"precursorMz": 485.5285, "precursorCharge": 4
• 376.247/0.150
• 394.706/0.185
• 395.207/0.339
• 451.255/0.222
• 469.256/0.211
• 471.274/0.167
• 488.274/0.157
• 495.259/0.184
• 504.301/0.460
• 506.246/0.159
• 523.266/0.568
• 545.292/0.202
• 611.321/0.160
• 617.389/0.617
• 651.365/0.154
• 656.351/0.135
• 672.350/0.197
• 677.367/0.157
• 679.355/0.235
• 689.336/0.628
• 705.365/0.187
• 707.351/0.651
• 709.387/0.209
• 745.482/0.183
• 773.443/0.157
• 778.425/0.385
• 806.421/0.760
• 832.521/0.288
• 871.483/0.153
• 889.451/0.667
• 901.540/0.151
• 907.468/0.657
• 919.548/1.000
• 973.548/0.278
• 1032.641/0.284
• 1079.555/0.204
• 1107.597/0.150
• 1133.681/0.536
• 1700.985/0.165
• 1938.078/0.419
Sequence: THRQPSVTISSKIQKTK
Probability correct: 99%
Elemental formula: C83H147N27O26; Monoisotopic mass: 1938.1011 Da; Precursor error: -8.3 ppm; Neutral mass: 1938.085 Da
Annotation: 376.25 is y_3 | 394.71 is b_7-H2O(2+) | 395.21 is b_3 | 504.30 is y_4 | 506.25 is b_4-NH3 | 523.27 is b_4 | 545.29 is b_10-H2O(2+) | 617.39 is y_5 | 679.36 is a_6 | 689.34 is b_6-H2O | 707.35 is b_6 | 709.39 is b_13-H2O(2+) | 745.48 is y_6 | 773.44 is b_14-H2O(2+) | 778.43 is a_7 | 806.42 is b_7 | 832.52 is y_7 | 889.45 is b_8-H2O | 901.54 is y_8-H2O | 907.47 is b_8 | 919.55 is y_8 | 1032.64 is y_9 | 1107.60 is b_10 | 1133.68 is y_10 | 1700.99 is y_15

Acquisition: The sample material stems from Rattus norvegicus. Sample details: material: striatal slice releasate; extract: C18 microbead capture. Enzyme: none (no digestion step). Analysis was carried out on timsTOF Pro 2.